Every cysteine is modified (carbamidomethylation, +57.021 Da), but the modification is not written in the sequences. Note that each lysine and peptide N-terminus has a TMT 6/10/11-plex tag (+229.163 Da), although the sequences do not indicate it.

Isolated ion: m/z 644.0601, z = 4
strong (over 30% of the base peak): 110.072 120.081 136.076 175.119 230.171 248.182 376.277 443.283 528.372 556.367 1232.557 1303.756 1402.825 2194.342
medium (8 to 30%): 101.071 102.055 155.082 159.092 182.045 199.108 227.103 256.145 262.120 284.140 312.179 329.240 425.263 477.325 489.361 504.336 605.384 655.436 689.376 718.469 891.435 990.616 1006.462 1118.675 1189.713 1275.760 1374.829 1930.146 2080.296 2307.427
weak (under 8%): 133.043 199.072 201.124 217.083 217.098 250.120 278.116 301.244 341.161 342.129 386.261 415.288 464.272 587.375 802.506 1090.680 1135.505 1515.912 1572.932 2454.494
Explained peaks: 175.119 [y1 +R], 312.179 [y2 +H], 425.263 [y3 +L], 689.376 [y5 +TY], 891.435 [y7 +SD], 1006.462 [y8 +D], 1135.505 [y9 +E], 1232.557 [y10 +P], 329.240 [b1 +V], 443.283 [b2 +N], 556.367 [b3 +I], 655.436 [b4 +V], 802.506 [b5 +F], 301.244 [a1], 415.288 [a2], 528.372 [a3], 199.072 [internal DT-H2O], 199.108 [internal PE-CO], 217.083 [internal DT], 227.103 [internal PE], 250.120 [internal NY-CO], 262.120 [internal FN], 278.116 [internal NY], 342.129 [internal PED], 102.055 [E immonium], 110.072 [H immonium], 120.081 [F immonium], 136.076 [Y immonium], 230.171 [cleaved tag]
Proposed peptide: VNIVFNYDM[Oxidation]PEDSDTYLHR
ID confidence: very high
Mods: oxidation on M9
Calculated mass: 2572.2107 Da
Mass error: +0.2 ppm
Explained intensity: 55%
Protein's organism: Homo sapiens
Observed mass: 2572.211 Da

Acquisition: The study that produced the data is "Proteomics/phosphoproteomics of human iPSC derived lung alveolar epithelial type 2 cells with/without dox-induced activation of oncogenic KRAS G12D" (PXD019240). Species: Homo sapiens. Conditions of this sample: strain: iPSC line with NKX2-1 GFP and SFTPC tdTomato reporters; material: iPSC-derived alveolar epithelial type 2 cells; genotype: doxycycline-inducible KRAS G12D in AAVS1; extract: whole proteome; tmt mix: doxycycline vs vehicle. For digestion, trypsin was used. Measured on Q Exactive HF-X. Charge deconvolution was applied to those fragments whose charge was readable.